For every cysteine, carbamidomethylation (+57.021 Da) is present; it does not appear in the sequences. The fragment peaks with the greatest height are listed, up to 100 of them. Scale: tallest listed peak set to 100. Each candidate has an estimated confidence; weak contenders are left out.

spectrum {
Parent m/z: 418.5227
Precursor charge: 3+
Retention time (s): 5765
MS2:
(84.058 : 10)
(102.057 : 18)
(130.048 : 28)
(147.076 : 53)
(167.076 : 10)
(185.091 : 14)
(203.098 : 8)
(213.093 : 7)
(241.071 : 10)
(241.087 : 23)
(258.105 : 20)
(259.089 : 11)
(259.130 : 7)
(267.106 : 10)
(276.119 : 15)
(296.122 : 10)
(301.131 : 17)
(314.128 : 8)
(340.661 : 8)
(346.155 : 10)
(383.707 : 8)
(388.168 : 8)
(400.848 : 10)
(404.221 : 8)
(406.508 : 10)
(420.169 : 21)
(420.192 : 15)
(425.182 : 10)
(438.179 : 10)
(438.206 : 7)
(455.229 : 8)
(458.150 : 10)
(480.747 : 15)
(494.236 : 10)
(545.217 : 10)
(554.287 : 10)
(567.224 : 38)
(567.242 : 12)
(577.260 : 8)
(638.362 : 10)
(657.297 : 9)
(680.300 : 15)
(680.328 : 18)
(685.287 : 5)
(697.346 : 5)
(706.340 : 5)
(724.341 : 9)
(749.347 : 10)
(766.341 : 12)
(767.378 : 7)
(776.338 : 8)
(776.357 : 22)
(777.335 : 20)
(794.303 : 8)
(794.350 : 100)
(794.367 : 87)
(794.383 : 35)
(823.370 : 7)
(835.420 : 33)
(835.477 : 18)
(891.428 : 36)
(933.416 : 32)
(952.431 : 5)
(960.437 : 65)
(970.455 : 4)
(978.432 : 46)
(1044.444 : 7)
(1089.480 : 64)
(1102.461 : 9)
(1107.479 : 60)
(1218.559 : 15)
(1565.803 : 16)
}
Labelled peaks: y1 +Q 147.076 | y2 +E 276.119 | b2 +HY 301.131 | b4 +HE 567.224 | b5 +L 680.328 | b5^2 340.661 | b6 +N 794.350 | b7 +P 891.428 | b8 +S 978.432 | b9 +E 1107.479 | y1-17 130.048 | y2-18 258.105 | y2-17 259.089 | b6-18 776.338 | b6-17 777.335 | b8-18 960.437 | b9-18 1089.480 | int PS 185.091 | int HE 267.106 | int HELN 494.236
Sequences that fit:
  HYHELNPSEQ | near certain
Modifications: none; Elemental formula: C54H76N16O19; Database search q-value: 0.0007; From protein: 1-acyl-sn-glycerol-3-phosphate acyltransferase (plsC, O25903); Position in protein: 231-240; Species: Helicobacter pylori; Neutral mass: 1252.546 Da

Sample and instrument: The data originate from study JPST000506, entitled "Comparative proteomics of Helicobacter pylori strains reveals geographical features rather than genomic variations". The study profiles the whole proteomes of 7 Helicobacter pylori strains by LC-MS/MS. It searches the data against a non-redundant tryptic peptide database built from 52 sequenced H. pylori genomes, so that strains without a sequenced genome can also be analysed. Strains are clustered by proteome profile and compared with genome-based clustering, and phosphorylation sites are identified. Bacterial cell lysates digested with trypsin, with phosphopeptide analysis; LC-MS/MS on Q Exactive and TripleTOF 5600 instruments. The sample: organism: Helicobacter pylori. Digestion was done with trypsin.